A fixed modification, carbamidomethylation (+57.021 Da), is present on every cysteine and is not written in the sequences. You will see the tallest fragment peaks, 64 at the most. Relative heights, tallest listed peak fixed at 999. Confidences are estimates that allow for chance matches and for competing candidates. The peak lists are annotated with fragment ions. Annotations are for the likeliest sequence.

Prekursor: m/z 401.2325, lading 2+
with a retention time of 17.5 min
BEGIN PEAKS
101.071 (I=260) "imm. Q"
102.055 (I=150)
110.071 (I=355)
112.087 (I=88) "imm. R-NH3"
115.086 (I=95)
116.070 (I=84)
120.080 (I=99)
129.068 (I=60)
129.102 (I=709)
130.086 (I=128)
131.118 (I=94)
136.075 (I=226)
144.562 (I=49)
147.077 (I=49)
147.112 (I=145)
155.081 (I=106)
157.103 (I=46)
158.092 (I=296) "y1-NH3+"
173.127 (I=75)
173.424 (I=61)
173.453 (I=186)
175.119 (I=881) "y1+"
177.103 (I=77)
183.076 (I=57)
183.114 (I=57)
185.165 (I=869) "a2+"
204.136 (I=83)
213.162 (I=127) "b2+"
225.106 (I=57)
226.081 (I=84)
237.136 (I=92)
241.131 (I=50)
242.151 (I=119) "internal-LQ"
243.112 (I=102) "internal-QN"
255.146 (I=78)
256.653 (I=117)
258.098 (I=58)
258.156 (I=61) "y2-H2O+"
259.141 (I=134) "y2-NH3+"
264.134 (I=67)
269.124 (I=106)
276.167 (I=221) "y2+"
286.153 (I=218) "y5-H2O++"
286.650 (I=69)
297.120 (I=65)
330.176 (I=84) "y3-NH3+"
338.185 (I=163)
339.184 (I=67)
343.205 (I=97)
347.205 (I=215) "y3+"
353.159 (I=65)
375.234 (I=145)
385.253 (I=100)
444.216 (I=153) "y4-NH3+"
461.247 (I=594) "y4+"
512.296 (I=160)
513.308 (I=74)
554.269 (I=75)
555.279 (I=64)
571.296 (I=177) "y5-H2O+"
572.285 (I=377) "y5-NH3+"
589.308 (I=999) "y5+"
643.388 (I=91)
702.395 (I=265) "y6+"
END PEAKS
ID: VLQNATR
Assignment confidence: 0.99
Other candidates: n/a
PTMs: none; Monoisotopic mass: 800.4505 Da; Cleavages seen: 6 of 6; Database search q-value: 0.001; From protein: ELMO domain-containing protein 2 (Elmod2, Q8BGF6); Species: Mus musculus; Precursor neutral mass: 800.450 Da

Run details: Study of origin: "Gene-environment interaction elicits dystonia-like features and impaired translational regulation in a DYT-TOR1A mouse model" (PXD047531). Derived from Mus musculus. Sample conditions: material: cerebral cortex; treatment: naive (no nerve injury); fraction: 5. Protease used: trypsin. Acquisition: HCD on Orbitrap Fusion.